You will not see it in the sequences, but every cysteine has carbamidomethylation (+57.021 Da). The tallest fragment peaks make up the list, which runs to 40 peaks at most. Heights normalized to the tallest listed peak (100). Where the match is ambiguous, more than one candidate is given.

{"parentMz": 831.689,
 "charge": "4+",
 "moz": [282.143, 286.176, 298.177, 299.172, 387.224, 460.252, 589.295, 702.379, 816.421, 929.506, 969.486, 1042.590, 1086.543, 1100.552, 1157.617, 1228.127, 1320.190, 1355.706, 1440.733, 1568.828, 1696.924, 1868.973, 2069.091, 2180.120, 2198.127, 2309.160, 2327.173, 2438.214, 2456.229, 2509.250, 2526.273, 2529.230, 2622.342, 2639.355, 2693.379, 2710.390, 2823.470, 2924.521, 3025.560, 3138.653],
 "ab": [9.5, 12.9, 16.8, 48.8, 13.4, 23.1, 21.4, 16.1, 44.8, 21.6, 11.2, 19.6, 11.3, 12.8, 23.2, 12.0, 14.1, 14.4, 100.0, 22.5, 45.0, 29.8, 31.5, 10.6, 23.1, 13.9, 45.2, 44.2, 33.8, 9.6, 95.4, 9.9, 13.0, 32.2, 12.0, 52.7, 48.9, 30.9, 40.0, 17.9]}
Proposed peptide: NALTTLALAQEESLGDKKPADDLLNLEGLDR
Confidence in the match: 99%
Modified residues: none; Elemental formula: C142H239N39O52; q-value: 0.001; Neutral mass: 3322.727 Da; Order taken from the database: N1-A2, S13-L14, G15-D16, P19-D21, G28-R31
Annotated peaks:
  282.14 b3-NH3
  286.18 int(ALT)
  299.17 b3
  387.22 int(ALTT)
  460.25 y4
  589.30 y5
  702.38 y6
  816.42 y7
  929.51 y8
  1042.59 y9
  1157.62 y10
  1228.13 y22++
  1320.19 y24++
  1355.71 y25++
  1440.73 y13
  1568.83 y14
  1696.92 y15
  1868.97 y17
  2069.09 y19
  2180.12 y20-H2O
  2198.13 y20
  2309.16 y21-H2O
  2327.17 y21
  2438.21 y22-NH3
  2509.25 y23-NH3
  2526.27 y23
  2639.36 y24
  2693.38 y25-NH3
  2710.39 y25
  2823.47 y26
  2924.52 y27
  3025.56 y28
  3138.65 y29

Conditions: organism=Enterobacter cloacae. Recorded for this sample: strain: ATCC 23355; material: cell lysate; extract: streptavidin enrichment of click-labelled proteins. Cleavage enzyme: trypsin. Instrument: Q Exactive Plus. Where isotope peaks gave a fragment's charge, it was converted to its singly charged m/z.